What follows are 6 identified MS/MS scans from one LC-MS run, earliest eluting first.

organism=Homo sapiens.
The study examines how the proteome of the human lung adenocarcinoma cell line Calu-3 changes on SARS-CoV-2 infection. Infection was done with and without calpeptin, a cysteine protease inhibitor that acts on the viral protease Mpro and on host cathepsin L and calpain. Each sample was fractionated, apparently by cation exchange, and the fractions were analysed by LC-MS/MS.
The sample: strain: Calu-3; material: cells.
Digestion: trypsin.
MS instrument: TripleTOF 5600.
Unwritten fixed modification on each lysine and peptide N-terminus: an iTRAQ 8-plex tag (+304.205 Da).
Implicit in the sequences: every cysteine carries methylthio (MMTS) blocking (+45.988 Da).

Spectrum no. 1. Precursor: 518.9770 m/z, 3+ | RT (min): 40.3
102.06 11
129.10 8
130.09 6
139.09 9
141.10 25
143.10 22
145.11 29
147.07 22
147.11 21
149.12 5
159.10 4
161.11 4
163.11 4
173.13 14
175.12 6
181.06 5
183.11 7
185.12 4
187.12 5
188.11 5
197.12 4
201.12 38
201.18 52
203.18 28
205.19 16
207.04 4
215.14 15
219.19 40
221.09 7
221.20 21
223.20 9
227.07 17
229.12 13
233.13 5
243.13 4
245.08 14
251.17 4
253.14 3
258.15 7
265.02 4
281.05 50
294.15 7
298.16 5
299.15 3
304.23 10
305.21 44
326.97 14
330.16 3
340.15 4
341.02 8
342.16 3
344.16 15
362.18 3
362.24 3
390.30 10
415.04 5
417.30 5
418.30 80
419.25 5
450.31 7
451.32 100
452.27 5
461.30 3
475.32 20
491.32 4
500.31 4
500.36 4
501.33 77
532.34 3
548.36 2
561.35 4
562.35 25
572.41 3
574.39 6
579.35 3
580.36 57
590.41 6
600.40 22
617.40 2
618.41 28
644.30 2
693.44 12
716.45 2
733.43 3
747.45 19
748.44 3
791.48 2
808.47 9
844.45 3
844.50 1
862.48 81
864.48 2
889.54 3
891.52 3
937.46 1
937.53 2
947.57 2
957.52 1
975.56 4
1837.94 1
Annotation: y1 +K 451.32, y2 +E 580.36, y3 +L 693.44, y4 +D 808.47, y5 +E 937.53, b1 +L 418.30, b3 +TV 618.41, b4 +E 747.45, b5 +D 862.48, b6 +L 975.56, y2-H2O 562.35, b2-H2O 501.33, b3-H2O 600.40, a1 390.30, a3 590.41, a6 947.57, immonium E 102.06, cleaved tag 305.21
Leading candidate: LTVEDLEK (confidence 99%)
Calculated mass: 1553.9126 Da
Precursor error: -2.2 ppm

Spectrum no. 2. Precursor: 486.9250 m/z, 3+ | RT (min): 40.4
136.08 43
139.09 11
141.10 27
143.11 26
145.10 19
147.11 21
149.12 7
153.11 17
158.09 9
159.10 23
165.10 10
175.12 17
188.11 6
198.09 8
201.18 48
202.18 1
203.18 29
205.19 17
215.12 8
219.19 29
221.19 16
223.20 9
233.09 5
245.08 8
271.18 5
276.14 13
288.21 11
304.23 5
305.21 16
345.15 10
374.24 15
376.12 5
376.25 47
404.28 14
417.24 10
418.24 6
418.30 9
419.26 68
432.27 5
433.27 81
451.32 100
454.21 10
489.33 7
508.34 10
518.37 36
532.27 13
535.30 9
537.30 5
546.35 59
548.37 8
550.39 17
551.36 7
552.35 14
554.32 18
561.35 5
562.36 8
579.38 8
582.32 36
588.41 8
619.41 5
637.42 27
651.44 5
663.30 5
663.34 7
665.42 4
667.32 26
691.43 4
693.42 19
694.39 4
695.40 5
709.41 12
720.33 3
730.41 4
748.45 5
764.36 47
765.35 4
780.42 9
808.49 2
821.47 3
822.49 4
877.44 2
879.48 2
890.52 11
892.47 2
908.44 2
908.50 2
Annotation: y1 +R 175.12, y3 +EL 417.24, y4 +D 532.27, y6 +TM 764.36, y7 +I 877.44, b1 +N 419.26, b2 +Y 582.32, b3 +I 695.40, y1-NH3 158.09, y2-NH3 271.18, a2 554.32, immonium Y 136.08, cleaved tag 305.21
Leading candidate: NYITMDELR (confidence 95%)
Calculated mass: 1457.7491 Da
Precursor error: +2.8 ppm

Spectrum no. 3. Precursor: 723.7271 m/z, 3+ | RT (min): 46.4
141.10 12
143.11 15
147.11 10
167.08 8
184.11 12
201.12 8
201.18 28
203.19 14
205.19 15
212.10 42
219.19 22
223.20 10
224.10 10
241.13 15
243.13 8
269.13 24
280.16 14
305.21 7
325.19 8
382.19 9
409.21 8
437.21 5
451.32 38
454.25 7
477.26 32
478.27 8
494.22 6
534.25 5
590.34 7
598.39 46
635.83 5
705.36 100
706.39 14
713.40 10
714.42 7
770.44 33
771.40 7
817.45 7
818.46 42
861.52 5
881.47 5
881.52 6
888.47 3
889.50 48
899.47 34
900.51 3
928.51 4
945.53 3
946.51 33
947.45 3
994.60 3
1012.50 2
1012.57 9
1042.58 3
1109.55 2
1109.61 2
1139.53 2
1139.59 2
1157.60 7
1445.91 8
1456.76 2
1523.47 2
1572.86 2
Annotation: y1 +K 451.32, y2 +F 598.39, y4 +GD 770.44, y5 +E 899.47, y6 +L 1012.57, b2 +GD 477.26, b3 +L 590.34, b4 +D 705.36, b5 +I 818.46, b6 +A 889.50, b7 +G 946.51, b9 +PN 1157.60, b12 +LEG 1456.76, y5-H2O 881.47, b7-H2O 928.51, b9-H2O 1139.59, internal PN-CO 184.11, internal PN 212.10, cleaved tag 305.21
Leading candidate: GDLDIAGPNLEGDFK (confidence 99%)
Calculated mass: 2168.1575 Da
Precursor error: +0.9 ppm

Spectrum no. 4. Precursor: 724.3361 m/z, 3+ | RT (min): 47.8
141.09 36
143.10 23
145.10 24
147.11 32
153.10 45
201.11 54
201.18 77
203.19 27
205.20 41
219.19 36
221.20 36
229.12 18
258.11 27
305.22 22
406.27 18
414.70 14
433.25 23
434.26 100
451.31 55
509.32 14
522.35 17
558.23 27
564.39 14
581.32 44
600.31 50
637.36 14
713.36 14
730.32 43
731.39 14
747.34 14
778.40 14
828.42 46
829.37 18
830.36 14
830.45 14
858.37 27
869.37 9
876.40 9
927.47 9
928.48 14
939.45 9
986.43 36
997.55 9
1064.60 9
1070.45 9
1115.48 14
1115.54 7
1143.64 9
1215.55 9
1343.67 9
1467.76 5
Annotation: y1 +K 451.31, y2 +C 600.31, y4 +PM 828.42, y4++ 414.70, y11++ 869.37, b1 +E 434.26, b2 +F 581.32, b3 +C 730.32, b4 +Q 858.37, b5 +Q 986.43, b6 +E 1115.48, y5-H2O 939.45, a1 406.27
Leading candidate: EFCQQEVEPMCK (confidence 99%)
Calculated mass: 2169.9851 Da
Precursor error: +0.6 ppm

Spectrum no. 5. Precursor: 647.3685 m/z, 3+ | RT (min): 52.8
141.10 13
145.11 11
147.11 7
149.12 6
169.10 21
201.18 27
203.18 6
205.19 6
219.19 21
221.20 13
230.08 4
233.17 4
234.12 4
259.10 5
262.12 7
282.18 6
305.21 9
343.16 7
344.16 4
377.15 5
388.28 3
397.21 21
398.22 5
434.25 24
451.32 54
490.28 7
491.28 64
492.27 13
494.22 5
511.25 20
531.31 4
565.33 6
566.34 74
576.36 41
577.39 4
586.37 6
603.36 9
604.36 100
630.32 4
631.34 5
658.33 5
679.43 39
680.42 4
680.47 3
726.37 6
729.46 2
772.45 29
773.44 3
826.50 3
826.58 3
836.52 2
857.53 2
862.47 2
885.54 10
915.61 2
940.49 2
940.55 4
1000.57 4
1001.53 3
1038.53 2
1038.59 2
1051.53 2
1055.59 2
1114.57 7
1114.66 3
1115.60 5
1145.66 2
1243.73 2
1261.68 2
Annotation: y1 +K 451.32, y2 +D 566.34, y3 +L 679.43, y4 +F 826.50, y5 +N 940.55, b1 +E 434.25, b2 +G 491.28, b3 +I 604.36, b5 +PA 772.45, b6 +L 885.54, b7 +D 1000.57, b9 +NF 1261.68, y6-NH3 1038.53, a3 576.36, a6 857.53, internal PA-CO 141.10, internal PA 169.10, internal DN 230.08, internal NF-CO 234.12, internal NF 262.12, internal IPA 282.18, internal LDN 343.16, internal DNF 377.15, internal PALD 397.21, internal PALDN 511.25, cleaved tag 305.21
Leading candidate: EGIPALDNFLDK (confidence 99%)
Calculated mass: 1939.0876 Da
Precursor error: -2.0 ppm

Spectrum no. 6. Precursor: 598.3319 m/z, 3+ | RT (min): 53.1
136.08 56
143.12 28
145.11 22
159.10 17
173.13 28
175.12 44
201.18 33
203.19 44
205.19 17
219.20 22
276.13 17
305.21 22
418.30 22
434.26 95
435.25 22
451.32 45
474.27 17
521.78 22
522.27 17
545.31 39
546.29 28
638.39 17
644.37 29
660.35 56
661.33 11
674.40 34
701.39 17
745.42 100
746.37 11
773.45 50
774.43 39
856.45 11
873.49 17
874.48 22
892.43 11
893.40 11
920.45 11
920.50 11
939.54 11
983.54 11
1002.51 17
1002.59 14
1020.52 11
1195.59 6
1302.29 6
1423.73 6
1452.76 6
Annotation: y1 +R 175.12, y4 +EGL 474.27, y5 +A 545.31, y6 +V 644.37, y7 +T 745.42, y8 +Q 873.49, b1 +E 434.26, b3 +PE 660.35, b4 +L 773.45, b5 +F 920.50, y8-NH3 856.45, cleaved tag 305.21
Leading candidate: EPELFQTVAEGLR (confidence 99%)
Calculated mass: 1791.9674 Da
Precursor error: +3.6 ppm